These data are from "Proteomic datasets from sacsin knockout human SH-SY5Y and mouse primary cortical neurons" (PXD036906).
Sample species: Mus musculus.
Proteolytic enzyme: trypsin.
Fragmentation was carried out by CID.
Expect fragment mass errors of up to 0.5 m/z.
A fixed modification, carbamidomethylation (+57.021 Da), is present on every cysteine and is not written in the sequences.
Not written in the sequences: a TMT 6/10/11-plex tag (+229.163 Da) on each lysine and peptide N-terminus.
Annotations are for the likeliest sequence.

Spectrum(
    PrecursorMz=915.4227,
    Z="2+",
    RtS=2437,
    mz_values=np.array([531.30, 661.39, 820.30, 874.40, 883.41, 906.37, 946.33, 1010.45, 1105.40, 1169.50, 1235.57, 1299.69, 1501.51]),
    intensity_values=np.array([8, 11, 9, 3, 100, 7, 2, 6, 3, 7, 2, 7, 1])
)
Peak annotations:
661.39: y7
820.30: b6
531.30: b3
1169.50: b9
1010.45: y10
1501.51: y15
Best candidate: VSDSSDSM(+15.99)DTGAGSIR
Est. probability: 90%
Competing matches: n/a
PTMs: oxidation on M8 | Theoretical neutral mass: 1828.8312 Da | Error: -0.2 ppm | Intensity explained: 26% | Bonds covered: 4 of 15 | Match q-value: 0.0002 | Neutral mass: 1828.831 Da